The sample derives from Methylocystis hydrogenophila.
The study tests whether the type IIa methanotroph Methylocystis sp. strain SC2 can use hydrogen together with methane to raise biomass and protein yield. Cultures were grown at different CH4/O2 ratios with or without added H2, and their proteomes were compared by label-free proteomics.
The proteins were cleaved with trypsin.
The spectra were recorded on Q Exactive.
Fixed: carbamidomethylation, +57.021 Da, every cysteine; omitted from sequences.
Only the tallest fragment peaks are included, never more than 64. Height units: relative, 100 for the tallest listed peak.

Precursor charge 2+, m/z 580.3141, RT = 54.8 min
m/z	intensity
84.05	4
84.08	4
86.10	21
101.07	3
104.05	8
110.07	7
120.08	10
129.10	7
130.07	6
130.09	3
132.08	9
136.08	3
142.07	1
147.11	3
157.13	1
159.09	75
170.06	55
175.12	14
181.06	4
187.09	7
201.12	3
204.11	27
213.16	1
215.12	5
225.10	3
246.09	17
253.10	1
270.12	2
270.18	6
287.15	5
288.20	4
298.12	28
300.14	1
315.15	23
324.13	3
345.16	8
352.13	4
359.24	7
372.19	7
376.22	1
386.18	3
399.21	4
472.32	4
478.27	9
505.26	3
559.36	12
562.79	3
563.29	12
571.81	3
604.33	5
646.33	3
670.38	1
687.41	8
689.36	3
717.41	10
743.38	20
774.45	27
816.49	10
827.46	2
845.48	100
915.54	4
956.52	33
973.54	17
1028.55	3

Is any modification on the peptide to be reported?
No, nothing to report.

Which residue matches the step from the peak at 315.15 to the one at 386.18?
The difference is 71.03, which corresponds to alanine (A), residue mass 71.04.

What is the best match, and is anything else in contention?
WQASQSLALR
How sure: high
Close rivals: nothing close

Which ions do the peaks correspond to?
- immonium Q-NH3, 84.05
- immonium L/I, 86.10
- immonium Q, 101.07
- immonium W, 159.09
- y1+, 175.12
- int SL, 201.12
- a2+, 287.15
- y2+, 288.20
- b2-NH3+, 298.12
- b2+, 315.15
- y3+, 359.24
- b3+, 386.18
- y4+, 472.32
- y9-H2O++, 478.27
- y5+, 559.36
- prec-NH3++, 571.81
- y6-NH3+, 670.38
- y6+, 687.41
- y7+, 774.45
- y8+, 845.48
- y9-NH3+, 956.52
- y9+, 973.54